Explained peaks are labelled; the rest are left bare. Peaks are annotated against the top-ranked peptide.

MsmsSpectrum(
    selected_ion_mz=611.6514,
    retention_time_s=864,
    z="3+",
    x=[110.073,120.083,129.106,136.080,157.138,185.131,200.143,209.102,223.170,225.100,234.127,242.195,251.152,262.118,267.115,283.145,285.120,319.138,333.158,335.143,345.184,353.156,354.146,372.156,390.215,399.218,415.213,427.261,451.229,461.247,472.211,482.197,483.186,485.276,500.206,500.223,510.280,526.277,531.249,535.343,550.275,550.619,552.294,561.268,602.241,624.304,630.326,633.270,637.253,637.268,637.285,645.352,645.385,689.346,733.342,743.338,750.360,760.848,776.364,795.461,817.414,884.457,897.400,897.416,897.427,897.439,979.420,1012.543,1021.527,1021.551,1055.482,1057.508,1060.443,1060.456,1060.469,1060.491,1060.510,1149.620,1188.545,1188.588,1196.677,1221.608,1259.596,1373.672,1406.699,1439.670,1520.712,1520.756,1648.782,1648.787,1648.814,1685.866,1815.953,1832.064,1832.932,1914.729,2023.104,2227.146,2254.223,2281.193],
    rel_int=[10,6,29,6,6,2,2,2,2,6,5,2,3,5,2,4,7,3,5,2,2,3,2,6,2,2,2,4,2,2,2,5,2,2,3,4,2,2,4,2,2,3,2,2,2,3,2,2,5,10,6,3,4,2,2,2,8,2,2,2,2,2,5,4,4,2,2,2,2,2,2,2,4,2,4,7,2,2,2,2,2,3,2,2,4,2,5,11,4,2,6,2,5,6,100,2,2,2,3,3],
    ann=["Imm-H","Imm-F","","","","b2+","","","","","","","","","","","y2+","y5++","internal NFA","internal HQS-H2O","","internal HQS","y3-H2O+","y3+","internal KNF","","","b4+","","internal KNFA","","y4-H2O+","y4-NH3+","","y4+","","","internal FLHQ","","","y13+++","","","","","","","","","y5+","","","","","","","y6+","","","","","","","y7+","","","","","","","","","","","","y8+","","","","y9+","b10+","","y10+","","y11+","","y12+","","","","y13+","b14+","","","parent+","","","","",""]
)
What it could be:
#1 ALKNFAKYFLHQSHE	99%
Chemical formula: C86H125N23O22
From protein: Ferritin heavy chain (FTH1, P02794)
Protein positions: 48-62
Residues whose order the peaks leave open: A1-L2

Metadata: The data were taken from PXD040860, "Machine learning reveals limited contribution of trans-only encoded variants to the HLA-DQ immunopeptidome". Taxon: Homo sapiens. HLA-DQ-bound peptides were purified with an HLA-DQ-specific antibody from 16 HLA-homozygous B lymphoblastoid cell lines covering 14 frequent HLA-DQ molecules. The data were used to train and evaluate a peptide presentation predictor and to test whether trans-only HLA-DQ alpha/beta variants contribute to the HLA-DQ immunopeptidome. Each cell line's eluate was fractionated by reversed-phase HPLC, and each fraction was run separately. The sample: run type: fraction series; strain: IHW09072; material: HLA-homozygous B lymphoblastoid cells; medium: RPMI with 15% fetal bovine serum and sodium pyruvate; extract: HLA-DQ-bound peptides (SPVL3 antibody affinity eluate); fraction: RP-HPLC fraction 23. Prep note: protease digestion skipped. The data come from TripleTOF 5600.